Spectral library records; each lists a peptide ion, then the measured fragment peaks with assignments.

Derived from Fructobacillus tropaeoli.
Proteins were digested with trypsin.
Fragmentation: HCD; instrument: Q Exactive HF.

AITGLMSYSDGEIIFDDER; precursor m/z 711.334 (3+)
56.05: 2; 69.07: 4; 70.07: 7; 72.08: 14;
84.04: 3 [imm(E-H2O)]; 86.10: 100 [imm(L/I)]; 102.06: 6 [imm(E)]; 104.05: 2 [imm(M)];
110.07: 2; 120.08: 8 [imm(F)]; 129.10: 6; 133.06: 5;
136.08: 6 [imm(Y)]; 143.12: 5 [internal GL-CO]; 147.11: 2; 157.13: 11 [a2];
171.11: 2 [internal GL]; 175.12: 5 [y1]; 185.13: 5 [b2]; 185.16: 22;
187.07: 4 [internal GE]; 199.18: 4; 213.16: 8; 215.14: 2 [internal IT];
233.16: 2; 270.18: 12; 272.16: 3 [internal ITG]; 275.17: 3;
285.16: 2; 303.73: 2; 304.16: 16 [y2]; 325.19: 2 [b4-H2O];
343.20: 3 [b4]; 355.27: 2; 388.26: 2; 419.19: 4 [y3];
456.29: 2 [b5]; 534.22: 5 [y4]; 681.28: 11 [y5]; 794.36: 3 [y6]
Confidence in the match: very strong, 99%

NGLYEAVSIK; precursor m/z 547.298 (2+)
70.03: 2; 70.07: 6; 72.08: 7 [imm(V)]; 84.08: 4 [imm(K-NH3)];
86.10: 100 [imm(L/I)]; 87.06: 7 [a1]; 88.04: 11; 102.06: 3 [imm(E)];
110.07: 2; 120.08: 5; 127.05: 3; 129.10: 8 [y1-H2O];
130.09: 4 [y1-NH3]; 136.08: 21 [imm(Y)]; 143.12: 4 [internal GL-CO]; 144.08: 9 [a2];
147.11: 11 [y1]; 171.11: 2 [internal GL]; 172.07: 31 [b2]; 173.13: 2 [internal SI-CO];
175.12: 2; 199.18: 20; 201.12: 2 [internal SI]; 213.45: 5;
226.12: 5; 227.18: 6; 240.13: 4; 249.16: 3;
260.20: 3 [y2]; 267.14: 3 [b3-H2O]; 268.13: 6 [b3-NH3]; 285.16: 16 [b3];
293.11: 5 [internal YE]; 347.23: 11 [y3]; 364.15: 6 [internal YEA]; 369.18: 2;
446.30: 4 [y4]; 517.33: 7 [y5]; 646.38: 7 [y6]; 809.43: 6 [y7]
Confidence in the match: very strong, 99%

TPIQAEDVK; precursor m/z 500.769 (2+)
70.07: 100 [imm(P)]; 72.08: 61 [imm(V)]; 74.06: 27 [a1]; 84.04: 13 [imm(E-H2O)];
84.08: 26 [imm(K-NH3)]; 86.10: 78 [imm(L/I)]; 101.07: 7 [imm(Q)]; 110.07: 9;
127.09: 7; 129.10: 53 [y1-H2O]; 130.09: 22 [y1-NH3]; 147.11: 59 [y1];
155.08: 9; 159.11: 15; 169.13: 8; 171.11: 44 [a2];
183.15: 44 [internal PI-CO]; 187.11: 67 [internal DV-CO]; 199.11: 35 [b2]; 211.14: 17 [internal PI];
213.92: 12; 213.95: 13; 215.10: 14 [internal DV]; 228.17: 7 [y2-H2O];
235.12: 17; 242.15: 10 [internal IQ]; 246.18: 81 [y2]; 303.74: 8;
312.19: 11 [b3]; 339.20: 11 [internal PIQ]; 361.21: 7 [y3]; 426.16: 7;
440.25: 12 [b4]; 444.17: 11 [internal QAED]; 450.24: 8 [y8++]; 561.29: 18 [y5];
654.31: 9 [internal PIQAED]; 672.31: 11 [y6-NH3]; 689.35: 16 [y6]; 802.43: 6 [y7]
Confidence in the match: very strong, 99%

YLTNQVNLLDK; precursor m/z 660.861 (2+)
56.05: 3; 70.07: 11; 72.08: 11 [imm(V)]; 74.06: 14 [imm(T)];
84.04: 5 [imm(Q-NH3)]; 84.08: 9 [imm(K-NH3)]; 86.10: 59 [imm(L/I)]; 101.07: 8 [imm(Q)];
110.07: 12; 120.08: 5; 129.10: 12 [y1-H2O]; 130.09: 7 [y1-NH3];
136.06: 4; 136.08: 100 [imm(Y)]; 147.11: 16 [y1]; 159.09: 5;
175.12: 7; 187.11: 6; 187.14: 4 [internal LT-CO]; 199.07: 3;
200.14: 4 [internal QV-CO]; 212.20: 22; 212.22: 8; 215.14: 6 [internal LT];
216.10: 7 [internal TN]; 228.13: 4 [internal QV]; 243.11: 5 [internal NQ]; 249.16: 85 [a2];
251.12: 3; 262.14: 19 [y2]; 277.15: 26 [b2]; 289.16: 4;
303.75: 5; 327.20: 4 [internal VNL]; 342.17: 3 [internal NQV]; 344.16: 4 [internal TNQ];
375.22: 8 [y3]; 488.31: 6 [y4]; 602.35: 10 [y5]; 701.42: 7 [y6]
Confidence in the match: very strong, 99%

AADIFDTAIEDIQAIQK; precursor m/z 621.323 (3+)
69.07: 4; 70.07: 2; 72.08: 4; 74.06: 3 [y1++];
84.04: 8 [imm(E-H2O)]; 84.08: 4 [imm(K-NH3)]; 86.10: 100 [imm(L/I)]; 101.07: 6 [imm(Q)];
102.06: 9 [imm(E)]; 115.09: 16 [a2]; 120.08: 10 [imm(F)]; 129.10: 3 [y1-H2O];
130.09: 4 [y1-NH3]; 143.08: 13 [b2]; 147.11: 8 [y1]; 157.13: 4 [internal AI-CO];
159.09: 3; 185.13: 3 [internal AI]; 201.12: 11 [internal DI-CO]; 215.14: 3;
227.07: 3; 229.12: 4 [internal DI]; 242.15: 4 [internal IQ]; 257.16: 5 [y2-H2O];
258.11: 15 [b3]; 258.14: 7 [y2-NH3]; 270.11: 3; 275.17: 7 [y2];
303.75: 3; 313.19: 3 [internal IQA]; 343.20: 4; 346.14: 3 [internal FDT-H2O];
358.16: 3 [internal IED]; 364.15: 3 [internal FDT]; 371.19: 3 [b4]; 388.26: 5 [y3];
428.21: 3 [internal DIQA]; 459.29: 9 [y4]; 570.33: 4 [y5-NH3]; 587.35: 6 [y5]
Confidence in the match: very strong, 99%